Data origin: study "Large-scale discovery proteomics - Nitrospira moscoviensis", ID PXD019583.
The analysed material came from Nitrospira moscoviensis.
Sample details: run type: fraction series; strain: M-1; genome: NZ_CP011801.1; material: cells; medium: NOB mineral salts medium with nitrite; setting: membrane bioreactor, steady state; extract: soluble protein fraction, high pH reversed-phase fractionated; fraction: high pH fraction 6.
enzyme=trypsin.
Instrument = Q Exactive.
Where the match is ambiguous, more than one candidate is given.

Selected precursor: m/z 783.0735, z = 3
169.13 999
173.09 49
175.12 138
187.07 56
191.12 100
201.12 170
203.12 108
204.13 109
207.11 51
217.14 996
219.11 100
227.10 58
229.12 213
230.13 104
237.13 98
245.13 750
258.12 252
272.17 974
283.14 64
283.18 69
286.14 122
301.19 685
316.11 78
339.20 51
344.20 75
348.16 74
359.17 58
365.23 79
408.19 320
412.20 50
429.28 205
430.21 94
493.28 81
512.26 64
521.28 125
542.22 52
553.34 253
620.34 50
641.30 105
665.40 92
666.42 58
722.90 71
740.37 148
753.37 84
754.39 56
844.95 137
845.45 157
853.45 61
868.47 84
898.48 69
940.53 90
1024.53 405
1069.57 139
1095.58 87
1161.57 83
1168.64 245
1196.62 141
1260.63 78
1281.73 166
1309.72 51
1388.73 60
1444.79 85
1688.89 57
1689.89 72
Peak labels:
217.14: a2
245.13: b2
301.19: y3
408.19: int PFY
1168.64: y10
429.28: y4
1281.73: y11
845.45: y14²⁺ iso1
1069.57: y9
844.95: y14²⁺
521.28: int PFYI
286.14: int VEG
204.13: y2
665.40: y6
940.53: y8
1444.79: y12
1161.57: b10-H2O
365.23: int HVK
316.11: int EGE
1260.63: b11-H2O
344.20: b3
1689.89: y14 iso1
722.90: y12²⁺
283.18: y3-H2O
1688.89: y14
620.34: int PFYIV
Best match: LMVEGEPFYIVEFQHVKPGK - 99%
Modifications: none | Formula: C111H167N25O29S | Precursor error: -4.1 ppm | Intensity explained: 47% | Protein: Elongation factor P (efp, A0A0K2GC09) | Position in protein: 13-32 | Species: Nitrospira moscoviensis | Measured neutral mass: 2346.199 Da